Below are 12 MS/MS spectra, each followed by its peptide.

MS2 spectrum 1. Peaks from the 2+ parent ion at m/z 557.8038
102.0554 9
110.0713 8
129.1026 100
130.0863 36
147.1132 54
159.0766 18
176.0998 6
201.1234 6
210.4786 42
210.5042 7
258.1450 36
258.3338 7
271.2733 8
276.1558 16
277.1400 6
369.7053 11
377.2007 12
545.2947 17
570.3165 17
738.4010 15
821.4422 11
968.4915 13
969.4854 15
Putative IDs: {"HRYLPATEK": "high"}
Modifications: none
Residues the ladder does not order: H1-R2, Y3-L4, P5-A6
Matched peaks:
- 102.0554: imm E
- 110.0713: imm H
- 129.1026: y1-H2O
- 130.0863: y1-NH3
- 147.1132: y1
- 258.1450: y2-H2O
- 276.1558: y2
- 277.1400: b2-NH3
- 369.7053: b6²⁺
- 377.2007: y3
- 545.2947: y5
- 570.3165: b4
- 738.4010: b6
- 821.4422: y7
- 968.4915: b8

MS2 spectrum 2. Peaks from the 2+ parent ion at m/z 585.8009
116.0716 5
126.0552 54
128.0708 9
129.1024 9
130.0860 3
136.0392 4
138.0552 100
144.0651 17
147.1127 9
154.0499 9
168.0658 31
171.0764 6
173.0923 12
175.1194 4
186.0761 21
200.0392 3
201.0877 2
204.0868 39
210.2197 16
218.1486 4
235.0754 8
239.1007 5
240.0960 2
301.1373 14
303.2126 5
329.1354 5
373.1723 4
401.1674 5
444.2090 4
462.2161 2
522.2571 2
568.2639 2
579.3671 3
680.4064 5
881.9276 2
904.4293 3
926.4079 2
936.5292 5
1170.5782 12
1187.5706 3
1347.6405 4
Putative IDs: {"SM[Oxidation]QQTYIRK": "fairly high"}
Modifications: oxidation on M2
Residues the ladder does not order: S1-M2, Y6-I7
Matched peaks:
- 129.1024: y1-H2O
- 130.0860: y1-NH3
- 147.1127: y1
- 171.0764: b2-CH4SO
- 235.0754: b2
- 303.2126: y2
- 579.3671: y4
- 680.4064: y5
- 936.5292: y7

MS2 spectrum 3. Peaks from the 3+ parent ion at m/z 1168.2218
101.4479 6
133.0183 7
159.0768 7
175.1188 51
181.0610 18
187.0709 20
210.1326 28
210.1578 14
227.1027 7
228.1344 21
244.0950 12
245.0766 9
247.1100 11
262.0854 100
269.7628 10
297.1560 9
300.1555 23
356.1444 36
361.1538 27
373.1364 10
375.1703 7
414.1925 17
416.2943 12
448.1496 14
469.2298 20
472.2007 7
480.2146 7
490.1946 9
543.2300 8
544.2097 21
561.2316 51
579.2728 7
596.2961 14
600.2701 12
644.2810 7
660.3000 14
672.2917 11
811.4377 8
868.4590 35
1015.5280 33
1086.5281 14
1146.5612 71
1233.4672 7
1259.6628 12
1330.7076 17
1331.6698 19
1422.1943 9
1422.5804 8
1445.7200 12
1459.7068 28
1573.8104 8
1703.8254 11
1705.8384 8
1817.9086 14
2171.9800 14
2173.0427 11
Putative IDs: {"DAINM[Oxidation]VEAGADEVPEEIMLEAIMFGHEEIKR": "fairly high"}
Modifications: oxidation on M5
Residues the ladder does not order: D1-A2, E7-V13, P14-E20, H26-E28, I29-K30
Matched peaks:
- 159.0768: a2
- 175.1188: y1
- 187.0709: b2
- 227.1027: int PE
- 228.1344: int IN
- 245.0766: int DE
- 247.1100: int M[Oxidation]V
- 262.0854: int NM[Oxidation]
- 300.1555: b3
- 356.1444: int PEE
- 361.1538: int NM[Oxidation]V
- 373.1364: int GADE
- 375.1703: int INM[Oxidation]
- 414.1925: b4
- 416.2943: y3
- 469.2298: int PEEI
- 490.1946: int NM[Oxidation]VE
- 543.2300: b5-H2O
- 544.2097: b5-NH3
- 561.2316: b5
- 600.2701: int PEEIM
- 660.3000: b6
- 811.4377: y6
- 868.4590: y7
- 1015.5280: y8
- 1086.5281: y18²⁺
- 1146.5612: y9
- 1259.6628: y10
- 1330.7076: y11
- 1422.1943: y25²⁺

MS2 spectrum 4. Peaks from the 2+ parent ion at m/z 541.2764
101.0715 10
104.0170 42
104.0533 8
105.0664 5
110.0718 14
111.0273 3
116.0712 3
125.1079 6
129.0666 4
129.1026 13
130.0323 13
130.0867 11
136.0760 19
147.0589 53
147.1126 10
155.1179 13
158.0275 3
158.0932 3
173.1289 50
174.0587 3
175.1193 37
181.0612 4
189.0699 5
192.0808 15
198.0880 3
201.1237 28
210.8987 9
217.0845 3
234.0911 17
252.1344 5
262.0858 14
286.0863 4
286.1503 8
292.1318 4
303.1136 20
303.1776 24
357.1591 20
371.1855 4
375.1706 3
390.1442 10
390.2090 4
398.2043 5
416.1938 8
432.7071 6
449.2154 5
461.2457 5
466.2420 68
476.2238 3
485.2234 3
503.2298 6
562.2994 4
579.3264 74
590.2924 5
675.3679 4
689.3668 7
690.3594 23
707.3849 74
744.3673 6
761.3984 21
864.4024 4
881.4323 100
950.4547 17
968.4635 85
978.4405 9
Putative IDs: {"LSC[+71.0371]QLYQR": "fairly high"}
Matched peaks:
- 101.0715: imm Q
- 136.0760: imm Y
- 158.0932: y1-NH3
- 173.1289: a2
- 175.1193: y1
- 201.1237: b2
- 234.0911: int SC[+71.0371]-CO
- 262.0858: int SC[+71.0371]
- 286.1503: y2-NH3
- 292.1318: int YQ
- 303.1136: int C[+71.0371]Q
- 303.1776: y2
- 357.1591: b3-H2O
- 375.1706: b3
- 390.1442: int SC[+71.0371]Q
- 416.1938: int C[+71.0371]QL
- 432.7071: y6-NH3²⁺
- 449.2154: y3-NH3
- 466.2420: y3
- 476.2238: y7-NH3²⁺
- 485.2234: b4-H2O
- 503.2298: b4
- 562.2994: y4-NH3
- 579.3264: y4
- 690.3594: y5-NH3
- 707.3849: y5
- 864.4024: y6-NH3
- 881.4323: y6
- 950.4547: y7-H2O
- 968.4635: y7

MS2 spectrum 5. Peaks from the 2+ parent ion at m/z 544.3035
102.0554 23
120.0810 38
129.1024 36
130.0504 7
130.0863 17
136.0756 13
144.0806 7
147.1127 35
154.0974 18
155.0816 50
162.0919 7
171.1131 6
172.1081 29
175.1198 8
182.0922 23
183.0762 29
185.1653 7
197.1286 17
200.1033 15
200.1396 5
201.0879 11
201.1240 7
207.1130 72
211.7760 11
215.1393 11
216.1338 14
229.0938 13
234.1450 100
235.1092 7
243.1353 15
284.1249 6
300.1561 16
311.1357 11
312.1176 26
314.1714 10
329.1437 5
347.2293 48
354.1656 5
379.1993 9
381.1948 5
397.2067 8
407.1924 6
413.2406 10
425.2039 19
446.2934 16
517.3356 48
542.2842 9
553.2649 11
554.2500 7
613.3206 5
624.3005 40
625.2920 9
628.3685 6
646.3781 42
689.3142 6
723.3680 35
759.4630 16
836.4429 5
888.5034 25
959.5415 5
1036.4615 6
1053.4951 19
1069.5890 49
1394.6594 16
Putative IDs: {"QAELEAVISK": "high"}
Modifications: none
Residues the ladder does not order: none
Matched peaks:
- 102.0554: imm E
- 129.1024: y1-H2O
- 130.0863: y1-NH3
- 147.1127: y1
- 171.1131: int AV
- 172.1081: a2
- 182.0922: b2-H2O
- 183.0762: b2-NH3
- 200.1033: b2
- 201.0879: int AE
- 201.1240: int IS
- 215.1393: int EL-CO
- 216.1338: y2-H2O
- 234.1450: y2
- 243.1353: int EL
- 300.1561: int EAV
- 311.1357: b3-H2O
- 312.1176: b3-NH3
- 314.1714: int AEL
- 329.1437: b3
- 347.2293: y3
- 413.2406: int LEAV
- 425.2039: b4-NH3
- 446.2934: y4
- 517.3356: y5
- 553.2649: b5-H2O
- 554.2500: b5-NH3
- 624.3005: b6-H2O
- 628.3685: y6-H2O
- 646.3781: y6
- 723.3680: b7-H2O
- 759.4630: y7
- 888.5034: y8
- 959.5415: y9

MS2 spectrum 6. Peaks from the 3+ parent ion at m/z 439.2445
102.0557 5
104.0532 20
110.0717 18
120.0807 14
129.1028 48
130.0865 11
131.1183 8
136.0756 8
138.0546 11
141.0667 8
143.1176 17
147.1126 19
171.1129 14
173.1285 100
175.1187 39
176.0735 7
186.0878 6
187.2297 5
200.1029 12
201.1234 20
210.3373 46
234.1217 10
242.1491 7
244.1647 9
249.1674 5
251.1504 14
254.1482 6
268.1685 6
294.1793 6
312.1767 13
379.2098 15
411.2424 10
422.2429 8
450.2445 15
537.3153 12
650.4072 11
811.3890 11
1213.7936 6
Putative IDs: {"IHQAIAM[Oxidation]IQFK": "high"}
Modifications: oxidation on M7
Residues the ladder does not order: I1-H2, I5-M7
Matched peaks:
- 104.0532: imm M
- 110.0717: imm H
- 120.0807: imm F
- 129.1028: y1-H2O
- 130.0865: y1-NH3
- 147.1126: y1
- 251.1504: b2
- 268.1685: y4²⁺
- 294.1793: y2
- 379.2098: b3
- 422.2429: y3
- 450.2445: b4

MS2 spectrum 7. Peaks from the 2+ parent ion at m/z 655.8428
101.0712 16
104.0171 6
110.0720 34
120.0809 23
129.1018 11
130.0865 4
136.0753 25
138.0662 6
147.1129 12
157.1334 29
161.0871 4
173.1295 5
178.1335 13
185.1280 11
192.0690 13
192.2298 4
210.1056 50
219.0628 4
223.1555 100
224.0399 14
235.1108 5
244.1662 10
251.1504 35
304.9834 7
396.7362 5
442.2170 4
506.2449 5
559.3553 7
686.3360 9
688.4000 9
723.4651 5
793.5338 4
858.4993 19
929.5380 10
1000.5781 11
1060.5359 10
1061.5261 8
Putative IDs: {"HIPNMVLMMPK": "fairly high"}
Modifications: none
Residues the ladder does not order: H1-I2, P3-L7
Matched peaks:
- 110.0720: imm H
- 129.1018: y1-H2O
- 130.0865: y1-NH3
- 147.1129: y1
- 223.1555: a2
- 244.1662: y2
- 251.1504: b2
- 506.2449: y4
- 686.3360: int PNMVLM
- 1060.5359: y9

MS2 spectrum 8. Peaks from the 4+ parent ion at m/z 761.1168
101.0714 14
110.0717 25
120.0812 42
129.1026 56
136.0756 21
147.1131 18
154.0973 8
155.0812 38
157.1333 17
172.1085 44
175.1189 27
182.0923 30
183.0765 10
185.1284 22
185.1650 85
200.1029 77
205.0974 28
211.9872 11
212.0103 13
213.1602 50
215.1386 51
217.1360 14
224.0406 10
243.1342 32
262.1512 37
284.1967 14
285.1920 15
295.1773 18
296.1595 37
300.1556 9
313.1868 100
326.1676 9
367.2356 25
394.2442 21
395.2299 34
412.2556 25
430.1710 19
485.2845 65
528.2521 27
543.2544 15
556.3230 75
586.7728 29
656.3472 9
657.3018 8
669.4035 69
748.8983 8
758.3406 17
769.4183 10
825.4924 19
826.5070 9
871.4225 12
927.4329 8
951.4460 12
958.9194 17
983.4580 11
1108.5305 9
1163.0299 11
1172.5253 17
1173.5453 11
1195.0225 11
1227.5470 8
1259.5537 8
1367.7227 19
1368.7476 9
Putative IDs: {"QALVIEGSDVLANHFGM[Oxidation]APGM[Oxidation]LTEHESR": "fairly high"}
Modifications: oxidation on M17 and oxidation on M21
Residues the ladder does not order: Q1-A2, I5-L11, A12-A18, P19-M21, H25-E26
Matched peaks:
- 101.0714: a1
- 110.0717: imm H
- 120.0812: imm F
- 155.0812: int PG
- 157.1333: int AL-CO
- 172.1085: a2
- 175.1189: y1
- 182.0923: b2-H2O
- 183.0765: b2-NH3
- 185.1284: int AL
- 185.1650: int LV-CO
- 200.1029: b2
- 205.0974: int FG
- 213.1602: int LV
- 215.1386: int LT
- 243.1342: int IE
- 262.1512: y2
- 284.1967: int ALV
- 285.1920: a3
- 295.1773: b3-H2O
- 296.1595: b3-NH3
- 300.1556: int IEG
- 313.1868: b3
- 394.2442: b4-H2O
- 395.2299: b4-NH3
- 412.2556: b4
- 528.2521: y4
- 586.7728: y10²⁺
- 657.3018: y5
- 758.3406: y6
- 871.4225: y7
- 927.4329: b26³⁺
- 958.9194: y17²⁺
- 1108.5305: y10-CH4SO
- 1172.5253: y10

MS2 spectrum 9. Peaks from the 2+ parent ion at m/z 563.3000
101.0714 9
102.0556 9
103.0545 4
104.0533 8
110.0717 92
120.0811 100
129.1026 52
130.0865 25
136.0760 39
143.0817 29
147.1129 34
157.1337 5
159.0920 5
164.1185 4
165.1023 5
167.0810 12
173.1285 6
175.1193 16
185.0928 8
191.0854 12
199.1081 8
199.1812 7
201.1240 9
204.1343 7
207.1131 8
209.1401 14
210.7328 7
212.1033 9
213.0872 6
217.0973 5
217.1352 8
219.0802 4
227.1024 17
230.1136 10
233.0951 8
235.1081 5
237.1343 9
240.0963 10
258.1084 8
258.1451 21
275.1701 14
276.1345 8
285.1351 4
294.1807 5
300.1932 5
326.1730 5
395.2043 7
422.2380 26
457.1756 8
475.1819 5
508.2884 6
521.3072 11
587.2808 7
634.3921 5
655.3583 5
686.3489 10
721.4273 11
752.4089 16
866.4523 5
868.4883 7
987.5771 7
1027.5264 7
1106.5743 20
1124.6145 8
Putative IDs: {"QEFSLVFQK": "high"}
Modifications: none
Residues the ladder does not order: Q1-E2
Matched peaks:
- 101.0714: a1
- 102.0556: imm E
- 120.0811: imm F
- 129.1026: y1-H2O
- 130.0865: y1-NH3
- 147.1129: y1
- 230.1136: a2
- 240.0963: b2-H2O
- 258.1084: b2
- 258.1451: y2-NH3
- 275.1701: y2
- 300.1932: int SLV
- 422.2380: y3
- 475.1819: b4-NH3
- 521.3072: y4
- 587.2808: b5-H2O
- 634.3921: y5
- 686.3489: b6-H2O
- 721.4273: y6
- 868.4883: y7

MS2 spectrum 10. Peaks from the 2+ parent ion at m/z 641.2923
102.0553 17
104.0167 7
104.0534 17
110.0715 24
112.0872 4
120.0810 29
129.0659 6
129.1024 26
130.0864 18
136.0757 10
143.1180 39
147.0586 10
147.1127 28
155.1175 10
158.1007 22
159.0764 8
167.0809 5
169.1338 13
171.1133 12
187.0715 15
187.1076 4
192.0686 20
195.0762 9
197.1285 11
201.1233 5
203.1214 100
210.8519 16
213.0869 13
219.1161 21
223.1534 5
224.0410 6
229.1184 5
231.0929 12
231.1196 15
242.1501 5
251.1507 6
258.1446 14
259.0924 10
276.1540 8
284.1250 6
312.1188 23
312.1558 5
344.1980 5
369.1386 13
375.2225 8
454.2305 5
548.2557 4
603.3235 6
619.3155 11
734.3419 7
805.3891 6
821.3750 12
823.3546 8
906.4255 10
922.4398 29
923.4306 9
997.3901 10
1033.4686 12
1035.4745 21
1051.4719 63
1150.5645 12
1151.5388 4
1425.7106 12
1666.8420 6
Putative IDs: {"MVETSDEW[Oxidation]IR": "high"}
Modifications: oxidation on W8
Residues the ladder does not order: M1-V2, E7-R10
Matched peaks:
- 102.0553: imm E
- 104.0534: imm M
- 112.0872: imm R-NH3
- 203.1214: a2
- 231.1196: b2
- 619.3155: y4
- 734.3419: y5
- 821.3750: y6
- 922.4398: y7
- 1033.4686: y8-H2O
- 1051.4719: y8

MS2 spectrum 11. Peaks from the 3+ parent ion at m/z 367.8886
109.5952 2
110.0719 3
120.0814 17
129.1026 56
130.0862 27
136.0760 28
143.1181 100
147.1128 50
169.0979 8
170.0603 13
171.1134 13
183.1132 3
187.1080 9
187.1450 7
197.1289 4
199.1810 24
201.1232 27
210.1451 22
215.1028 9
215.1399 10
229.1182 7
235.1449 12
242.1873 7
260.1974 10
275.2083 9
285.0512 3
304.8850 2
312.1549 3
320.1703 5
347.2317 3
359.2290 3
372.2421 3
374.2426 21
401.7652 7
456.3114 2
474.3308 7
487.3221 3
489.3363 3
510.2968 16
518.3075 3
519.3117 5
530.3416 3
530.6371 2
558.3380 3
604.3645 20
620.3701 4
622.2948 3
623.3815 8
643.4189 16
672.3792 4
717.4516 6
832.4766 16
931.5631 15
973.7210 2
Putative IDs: {"GLVDIDTLKK": "high"}
Modifications: none
Residues the ladder does not order: G1-L2, T7-L8
Matched peaks:
- 129.1026: y1-H2O
- 130.0862: y1-NH3
- 143.1181: a2
- 147.1128: y1
- 171.1134: b2
- 187.1080: int VD-CO
- 187.1450: int TL-CO
- 197.1289: int TL-H2O
- 201.1232: int DI-CO
- 215.1028: int VD
- 215.1399: int TL
- 229.1182: int DI
- 242.1873: a3
- 275.2083: y2
- 359.2290: y6²⁺
- 489.3363: y4
- 604.3645: y5
- 717.4516: y6
- 832.4766: y7

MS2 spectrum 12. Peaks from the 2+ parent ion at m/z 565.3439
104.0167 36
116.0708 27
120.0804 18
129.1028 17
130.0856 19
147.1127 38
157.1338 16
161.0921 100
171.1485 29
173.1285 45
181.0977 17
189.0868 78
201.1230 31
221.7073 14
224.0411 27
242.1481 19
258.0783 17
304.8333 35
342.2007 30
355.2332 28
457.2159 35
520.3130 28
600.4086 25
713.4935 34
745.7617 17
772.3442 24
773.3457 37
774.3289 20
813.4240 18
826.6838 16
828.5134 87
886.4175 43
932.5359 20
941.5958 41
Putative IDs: {"TSLDILQIVK": "high"}
Modifications: none
Residues the ladder does not order: T1-S2, L6-V9
Matched peaks:
- 129.1028: y1-H2O
- 130.0856: y1-NH3
- 147.1127: y1
- 161.0921: a2
- 189.0868: b2
- 342.2007: int LDI
- 355.2332: int ILQ
- 600.4086: y5
- 713.4935: y6
- 828.5134: y7
- 941.5958: y8

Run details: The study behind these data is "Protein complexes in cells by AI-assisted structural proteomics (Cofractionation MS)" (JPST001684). Biological source: Bacillus subtilis subsp. subtilis str. 168. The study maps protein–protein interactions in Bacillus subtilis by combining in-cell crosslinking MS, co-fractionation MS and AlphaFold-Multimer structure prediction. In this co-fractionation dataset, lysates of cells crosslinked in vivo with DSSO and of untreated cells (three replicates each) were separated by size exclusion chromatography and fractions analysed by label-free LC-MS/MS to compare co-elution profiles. Proteins were digested with trypsin. Measurements were performed with Q Exactive as the instrument.